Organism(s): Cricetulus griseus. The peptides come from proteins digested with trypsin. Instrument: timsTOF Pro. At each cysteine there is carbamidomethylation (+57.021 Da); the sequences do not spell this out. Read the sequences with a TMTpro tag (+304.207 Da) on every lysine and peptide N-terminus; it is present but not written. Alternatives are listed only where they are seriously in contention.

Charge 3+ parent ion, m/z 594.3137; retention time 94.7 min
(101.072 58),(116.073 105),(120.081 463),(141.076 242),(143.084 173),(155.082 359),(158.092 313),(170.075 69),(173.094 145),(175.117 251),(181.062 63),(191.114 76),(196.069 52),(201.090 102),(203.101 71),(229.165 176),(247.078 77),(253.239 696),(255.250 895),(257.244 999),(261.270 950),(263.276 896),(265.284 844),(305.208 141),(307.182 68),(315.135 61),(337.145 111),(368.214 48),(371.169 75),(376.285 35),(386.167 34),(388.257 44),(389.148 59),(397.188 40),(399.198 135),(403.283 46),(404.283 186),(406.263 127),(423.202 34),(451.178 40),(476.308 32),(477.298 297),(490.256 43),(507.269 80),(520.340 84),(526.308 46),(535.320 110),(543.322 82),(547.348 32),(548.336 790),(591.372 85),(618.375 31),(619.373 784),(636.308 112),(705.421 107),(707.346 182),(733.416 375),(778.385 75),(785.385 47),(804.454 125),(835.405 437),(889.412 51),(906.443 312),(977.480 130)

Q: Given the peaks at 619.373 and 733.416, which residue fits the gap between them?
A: The residue mass of asparagine (N) is 114.043, which matches the gap of 114.043.

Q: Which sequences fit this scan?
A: TAAANAAAGAAENAFR
Conf.: near certain

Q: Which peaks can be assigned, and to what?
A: 175.12 (y1), 507.27 (y4), 636.31 (y5), 707.35 (y6), 778.39 (y7), 835.41 (y8), 906.44 (y9), 977.48 (y10), 406.26 (b1), 477.30 (b2), 548.34 (b3), 619.37 (b4), 733.42 (b5), 804.45 (b6), 158.09 (y1-NH3), 889.41 (y9-NH3), 520.34 (a3), 705.42 (a5), 386.17 (int AAEN), 120.08 (imm(F))

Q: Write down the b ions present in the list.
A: b1, b2, b3, b4, b5 and b6.

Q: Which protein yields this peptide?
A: Secretory carrier-associated membrane protein (Scamp3, A0A8C2MZ64), residues 334 to 349; number of other genes with the same peptide: 1.

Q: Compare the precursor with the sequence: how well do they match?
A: The expected m/z is 594.3136, making the error +0.2 ppm.

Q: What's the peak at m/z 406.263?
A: The peak at m/z 406.263 comes from b1, that is, the first residue (T), charge 1+.